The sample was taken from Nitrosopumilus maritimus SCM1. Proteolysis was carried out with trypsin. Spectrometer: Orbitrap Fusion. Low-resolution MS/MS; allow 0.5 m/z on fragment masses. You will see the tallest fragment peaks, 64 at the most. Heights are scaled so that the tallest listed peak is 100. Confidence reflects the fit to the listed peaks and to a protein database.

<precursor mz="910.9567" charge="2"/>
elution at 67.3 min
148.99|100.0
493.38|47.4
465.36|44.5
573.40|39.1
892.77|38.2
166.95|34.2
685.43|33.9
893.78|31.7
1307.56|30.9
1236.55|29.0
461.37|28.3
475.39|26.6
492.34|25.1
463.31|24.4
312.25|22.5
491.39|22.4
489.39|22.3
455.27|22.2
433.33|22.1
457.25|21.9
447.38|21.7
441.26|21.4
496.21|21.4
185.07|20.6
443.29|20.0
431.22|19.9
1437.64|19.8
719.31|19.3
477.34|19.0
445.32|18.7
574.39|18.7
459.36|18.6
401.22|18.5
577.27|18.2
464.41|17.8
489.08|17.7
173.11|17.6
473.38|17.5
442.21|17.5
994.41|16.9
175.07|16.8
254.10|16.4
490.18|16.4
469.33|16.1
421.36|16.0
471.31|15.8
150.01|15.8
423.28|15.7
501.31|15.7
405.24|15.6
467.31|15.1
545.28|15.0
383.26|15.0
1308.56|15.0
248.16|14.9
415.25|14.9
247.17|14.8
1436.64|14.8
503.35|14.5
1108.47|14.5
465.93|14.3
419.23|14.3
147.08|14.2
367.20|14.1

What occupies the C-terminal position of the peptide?
K = lysine.

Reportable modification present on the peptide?
Yes, as follows: carbamidomethylation on C11.

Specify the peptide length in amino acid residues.
The peptide is 16 residues long.

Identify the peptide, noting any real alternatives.
LASLEAELEQC[Carbamidomethyl]SEITK - 99%

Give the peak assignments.
147.08 = y1, 248.16 = y2, 577.27 = y5, 994.41 = y8, 1236.55 = y10, 1307.56 = y11, 1436.64 = y12, 185.07 = b2, 166.95 = b2-H2O, 254.10 = b3-H2O, 367.20 = b4-H2O, 496.21 = b5-H2O, 719.31 = y6-H2O or y12++, 1308.56 = y11 M+1

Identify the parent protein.
Peptidase (Nmar_0973, A9A3D7), residues 130 to 145.